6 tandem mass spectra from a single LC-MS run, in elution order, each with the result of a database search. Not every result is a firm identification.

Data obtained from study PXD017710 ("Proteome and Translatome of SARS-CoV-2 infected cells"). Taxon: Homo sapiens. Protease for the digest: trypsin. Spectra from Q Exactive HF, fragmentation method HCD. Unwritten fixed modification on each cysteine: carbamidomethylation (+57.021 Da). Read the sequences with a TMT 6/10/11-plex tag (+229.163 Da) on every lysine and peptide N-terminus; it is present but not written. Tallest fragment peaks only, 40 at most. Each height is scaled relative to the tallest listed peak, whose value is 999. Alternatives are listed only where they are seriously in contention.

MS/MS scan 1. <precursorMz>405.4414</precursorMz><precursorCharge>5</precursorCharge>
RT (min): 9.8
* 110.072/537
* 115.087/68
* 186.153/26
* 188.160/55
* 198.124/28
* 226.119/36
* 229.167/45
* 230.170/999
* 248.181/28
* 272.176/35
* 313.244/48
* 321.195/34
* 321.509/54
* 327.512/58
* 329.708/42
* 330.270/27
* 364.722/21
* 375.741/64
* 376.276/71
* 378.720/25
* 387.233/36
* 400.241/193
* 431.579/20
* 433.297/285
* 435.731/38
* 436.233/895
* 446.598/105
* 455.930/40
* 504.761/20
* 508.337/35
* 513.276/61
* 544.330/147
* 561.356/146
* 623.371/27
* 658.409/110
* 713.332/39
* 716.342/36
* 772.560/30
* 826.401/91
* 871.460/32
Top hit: GGR[+28.0313]GGGGDHKPQGK (fair, 80%); anything else (speculative, 20%)
Marked peaks:
* 110.072/537 = imm H
* 115.087/68 = unknown
* 186.153/26 = unknown
* 188.160/55 = unknown
* 198.124/28 = internal-PQ-CO
* 226.119/36 = internal-PQ
* 229.167/45 = unknown
* 230.170/999 = intact tag
* 248.181/28 = unknown
* 272.176/35 = unknown
* 313.244/48 = unknown
* 321.195/34 = y4-NH3^2
* 321.509/54 = unknown
* 327.512/58 = unknown
* 329.708/42 = y4^2
* 330.270/27 = unknown
* 364.722/21 = unknown
* 375.741/64 = unknown
* 376.276/71 = y1
* 378.720/25 = b7^2
* 387.233/36 = unknown
* 400.241/193 = unknown
* 431.579/20 = unknown
* 433.297/285 = y2
* 435.731/38 = unknown
* 436.233/895 = b8^2
* 446.598/105 = unknown
* 455.930/40 = b10^3
* 504.761/20 = b9^2
* 508.337/35 = y5^2
* 513.276/61 = unknown
* 544.330/147 = y3-NH3
* 561.356/146 = y3
* 623.371/27 = unknown
* 658.409/110 = y4
* 713.332/39 = unknown
* 716.342/36 = unknown
* 772.560/30 = unknown
* 826.401/91 = unknown
* 871.460/32 = b8

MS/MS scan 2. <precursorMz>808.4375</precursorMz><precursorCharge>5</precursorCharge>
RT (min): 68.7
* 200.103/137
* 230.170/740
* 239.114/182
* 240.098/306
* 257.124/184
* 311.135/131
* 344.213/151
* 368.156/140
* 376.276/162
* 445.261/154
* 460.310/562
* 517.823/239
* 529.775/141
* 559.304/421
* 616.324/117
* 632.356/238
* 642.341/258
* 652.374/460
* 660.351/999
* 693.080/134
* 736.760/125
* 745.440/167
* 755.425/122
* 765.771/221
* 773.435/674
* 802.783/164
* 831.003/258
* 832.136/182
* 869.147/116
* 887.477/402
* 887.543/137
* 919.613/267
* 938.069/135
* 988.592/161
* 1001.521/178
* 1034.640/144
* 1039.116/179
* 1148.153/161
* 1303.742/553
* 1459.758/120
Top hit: NTNTINNGTQQQAQSMTTTIKPGDDWKK picked at isotope +1 (good, 95%)
Elemental formula: C161[13C]16H290N44[15N]4O56S
Intensity explained: 86%
Bond coverage: 19 of 27
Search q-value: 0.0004
Order not shown by the fragments: G8-Q12, A13-Q14, P22-D24, W26-K27
Marked peaks:
* 200.103/137 = internal-QA
* 230.170/740 = intact tag
* 239.114/182 = unknown
* 240.098/306 = unknown
* 257.124/184 = internal-QQ
* 311.135/131 = unknown
* 344.213/151 = b1
* 368.156/140 = unknown
* 376.276/162 = y1
* 445.261/154 = b2
* 460.310/562 = y3^2
* 517.823/239 = y4^2
* 529.775/141 = unknown
* 559.304/421 = b3
* 616.324/117 = unknown
* 632.356/238 = a4
* 642.341/258 = b4-H2O
* 652.374/460 = y7^2
* 660.351/999 = b4
* 693.080/134 = y12^3
* 736.760/125 = y13^3
* 745.440/167 = a5
* 755.425/122 = b5-H2O
* 765.771/221 = y14^3
* 773.435/674 = b5
* 802.783/164 = unknown
* 831.003/258 = y8^2
* 832.136/182 = y16^3
* 869.147/116 = unknown
* 887.477/402 = b6
* 887.543/137 = y9^2
* 919.613/267 = y3
* 938.069/135 = y10^2
* 988.592/161 = y11^2
* 1001.521/178 = b7
* 1034.640/144 = y4
* 1039.116/179 = y12^2
* 1148.153/161 = y14^2
* 1303.742/553 = y7
* 1459.758/120 = unknown

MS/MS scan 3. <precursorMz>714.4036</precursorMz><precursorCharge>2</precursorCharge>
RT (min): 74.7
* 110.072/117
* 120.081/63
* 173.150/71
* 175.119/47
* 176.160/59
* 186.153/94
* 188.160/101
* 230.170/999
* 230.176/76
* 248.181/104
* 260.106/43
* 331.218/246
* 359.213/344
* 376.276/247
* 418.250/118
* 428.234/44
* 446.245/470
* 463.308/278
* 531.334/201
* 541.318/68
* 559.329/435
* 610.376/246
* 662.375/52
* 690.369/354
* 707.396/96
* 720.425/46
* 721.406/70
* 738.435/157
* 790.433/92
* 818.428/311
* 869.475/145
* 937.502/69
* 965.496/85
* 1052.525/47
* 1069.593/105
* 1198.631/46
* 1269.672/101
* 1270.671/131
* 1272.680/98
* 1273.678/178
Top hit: ESLMQFSK (firm, 99%)
Elemental formula: C58[13C]8H108N12[15N]2O18S
Intensity explained: 80%
Bond coverage: 7 of 7
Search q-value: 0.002
Order not shown by the fragments: none
Marked peaks:
* 110.072/117 = unknown
* 120.081/63 = imm F
* 173.150/71 = unknown
* 175.119/47 = unknown
* 176.160/59 = unknown
* 186.153/94 = unknown
* 188.160/101 = unknown
* 230.170/999 = intact tag
* 230.176/76 = unknown
* 248.181/104 = unknown
* 260.106/43 = internal-MQ
* 331.218/246 = a1
* 359.213/344 = b1
* 376.276/247 = y1
* 418.250/118 = a2
* 428.234/44 = b2-H2O
* 446.245/470 = b2
* 463.308/278 = y2
* 531.334/201 = a3
* 541.318/68 = b3-H2O
* 559.329/435 = b3
* 610.376/246 = y3
* 662.375/52 = a4
* 690.369/354 = b4
* 707.396/96 = unknown
* 720.425/46 = y4-H2O
* 721.406/70 = y4-NH3
* 738.435/157 = y4
* 790.433/92 = a5
* 818.428/311 = b5
* 869.475/145 = y5
* 937.502/69 = a6
* 965.496/85 = b6
* 1052.525/47 = b7
* 1069.593/105 = y7
* 1198.631/46 = unknown
* 1269.672/101 = unknown
* 1270.671/131 = unknown
* 1272.680/98 = unknown
* 1273.678/178 = unknown

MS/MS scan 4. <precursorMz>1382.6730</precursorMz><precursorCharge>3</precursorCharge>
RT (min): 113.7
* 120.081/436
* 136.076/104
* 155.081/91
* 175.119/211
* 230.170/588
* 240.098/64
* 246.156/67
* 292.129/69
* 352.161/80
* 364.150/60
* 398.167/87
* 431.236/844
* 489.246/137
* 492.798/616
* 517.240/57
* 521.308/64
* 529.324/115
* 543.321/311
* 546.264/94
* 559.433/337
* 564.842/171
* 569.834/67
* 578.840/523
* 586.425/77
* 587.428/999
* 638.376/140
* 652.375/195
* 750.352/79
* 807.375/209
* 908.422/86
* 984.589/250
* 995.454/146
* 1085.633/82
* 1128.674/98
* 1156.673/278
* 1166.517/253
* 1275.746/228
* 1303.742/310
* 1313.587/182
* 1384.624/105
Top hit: KPGAGDTAFPGTGGFSATFDYQQAFGNSTGGFDGQAR picked at isotope +2 (good, 90%)
Elemental formula: C178[13C]8H269N47[15N]2O59
Intensity explained: 90%
Bond coverage: 16 of 36
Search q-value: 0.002
Order not shown by the fragments: P2-D6, P10-Q23, G26-N27, G31-F32, G34-Q35
Marked peaks:
* 120.081/436 = imm F
* 136.076/104 = imm Y
* 155.081/91 = internal-PG
* 175.119/211 = y1
* 230.170/588 = intact tag
* 240.098/64 = unknown
* 246.156/67 = y2
* 292.129/69 = internal-YQ
* 352.161/80 = unknown
* 364.150/60 = internal-TFD
* 398.167/87 = internal-PGAGD
* 431.236/844 = y4
* 489.246/137 = unknown
* 492.798/616 = b6^2
* 517.240/57 = internal-PGTGGF
* 521.308/64 = unknown
* 529.324/115 = unknown
* 543.321/311 = b7^2
* 546.264/94 = y5
* 559.433/337 = a1
* 564.842/171 = unknown
* 569.834/67 = b8-H2O^2
* 578.840/523 = b8^2
* 586.425/77 = unknown
* 587.428/999 = b1
* 638.376/140 = unknown
* 652.375/195 = b9^2
* 750.352/79 = y7
* 807.375/209 = y8
* 908.422/86 = y9
* 984.589/250 = b6
* 995.454/146 = y10
* 1085.633/82 = b7
* 1128.674/98 = a8
* 1156.673/278 = b8
* 1166.517/253 = y12
* 1275.746/228 = a9
* 1303.742/310 = b9
* 1313.587/182 = y13
* 1384.624/105 = y14

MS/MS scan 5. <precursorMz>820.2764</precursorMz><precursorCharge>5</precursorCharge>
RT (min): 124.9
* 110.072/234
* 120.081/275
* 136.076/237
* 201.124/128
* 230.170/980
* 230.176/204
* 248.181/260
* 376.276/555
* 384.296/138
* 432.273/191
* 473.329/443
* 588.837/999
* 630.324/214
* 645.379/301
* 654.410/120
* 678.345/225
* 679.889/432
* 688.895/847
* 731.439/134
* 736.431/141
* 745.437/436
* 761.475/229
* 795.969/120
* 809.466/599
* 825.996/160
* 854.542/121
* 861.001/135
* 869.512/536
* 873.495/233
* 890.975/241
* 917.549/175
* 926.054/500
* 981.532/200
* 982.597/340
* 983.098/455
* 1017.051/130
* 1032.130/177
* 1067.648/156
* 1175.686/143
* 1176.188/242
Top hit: EFKPTDISLQQSEAVILSETISPLRPQRPK picked at isotope +2 (firm, 99%)
Elemental formula: C175[13C]12H311N44[15N]3O54
Intensity explained: 84%
Bond coverage: 18 of 29
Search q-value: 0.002
Order not shown by the fragments: E1-K3, P4-D6, S12-E13, T20-I21, S22-R25, P26-R28
Marked peaks:
* 110.072/234 = unknown
* 120.081/275 = imm F
* 136.076/237 = unknown
* 201.124/128 = internal-IS
* 230.170/980 = intact tag
* 230.176/204 = unknown
* 248.181/260 = unknown
* 376.276/555 = y1
* 384.296/138 = unknown
* 432.273/191 = b3^2
* 473.329/443 = y2
* 588.837/999 = b6^2
* 630.324/214 = unknown
* 645.379/301 = b7^2
* 654.410/120 = y9^2
* 678.345/225 = unknown
* 679.889/432 = b8-H2O^2
* 688.895/847 = b8^2
* 731.439/134 = unknown
* 736.431/141 = b9-H2O^2
* 745.437/436 = b9^2
* 761.475/229 = y11^2
* 795.969/120 = unknown
* 809.466/599 = b10^2
* 825.996/160 = y12^2
* 854.542/121 = y5
* 861.001/135 = y13-NH3^2
* 869.512/536 = y13^2
* 873.495/233 = b11^2
* 890.975/241 = unknown
* 917.549/175 = y14-NH3^2
* 926.054/500 = y14^2
* 981.532/200 = b13^2
* 982.597/340 = y15^2
* 983.098/455 = y15^2 iso1
* 1017.051/130 = b14^2
* 1032.130/177 = y16^2
* 1067.648/156 = y17^2
* 1175.686/143 = y19^2
* 1176.188/242 = y19^2 iso1

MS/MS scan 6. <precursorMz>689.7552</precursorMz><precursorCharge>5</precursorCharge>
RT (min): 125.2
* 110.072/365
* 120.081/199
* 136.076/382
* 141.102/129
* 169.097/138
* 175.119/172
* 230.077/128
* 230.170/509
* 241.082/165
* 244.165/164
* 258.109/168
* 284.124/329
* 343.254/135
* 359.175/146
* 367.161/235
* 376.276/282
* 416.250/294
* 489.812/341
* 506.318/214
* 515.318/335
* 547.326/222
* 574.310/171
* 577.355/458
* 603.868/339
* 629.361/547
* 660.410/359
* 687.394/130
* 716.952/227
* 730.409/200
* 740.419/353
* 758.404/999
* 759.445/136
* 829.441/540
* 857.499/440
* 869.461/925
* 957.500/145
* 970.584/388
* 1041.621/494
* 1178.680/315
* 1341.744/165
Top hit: WVNEAQEAASSDNIMVQYHALGLLYHVR picked at isotope +1 (firm, 98%)
Elemental formula: C151[13C]4H236N41[15N]O45S
Intensity explained: 57%
Bond coverage: 14 of 27
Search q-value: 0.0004
Order not shown by the fragments: E7-Q17, G22-L23, Y25-V27
Marked peaks:
* 110.072/365 = imm H
* 120.081/199 = unknown
* 136.076/382 = imm Y
* 141.102/129 = unknown
* 169.097/138 = unknown
* 175.119/172 = y1
* 230.077/128 = internal-DN
* 230.170/509 = intact tag
* 241.082/165 = unknown
* 244.165/164 = unknown
* 258.109/168 = internal-QE
* 284.124/329 = unknown
* 343.254/135 = unknown
* 359.175/146 = internal-NIM
* 367.161/235 = unknown
* 376.276/282 = unknown
* 416.250/294 = b1
* 489.812/341 = unknown
* 506.318/214 = unknown
* 515.318/335 = b2
* 547.326/222 = unknown
* 574.310/171 = y4
* 577.355/458 = unknown
* 603.868/339 = unknown
* 629.361/547 = b3
* 660.410/359 = unknown
* 687.394/130 = y5
* 716.952/227 = unknown
* 730.409/200 = a4
* 740.419/353 = unknown
* 758.404/999 = b4
* 759.445/136 = unknown
* 829.441/540 = b5
* 857.499/440 = y7
* 869.461/925 = unknown
* 957.500/145 = b6
* 970.584/388 = y8
* 1041.621/494 = y9
* 1178.680/315 = y10
* 1341.744/165 = y11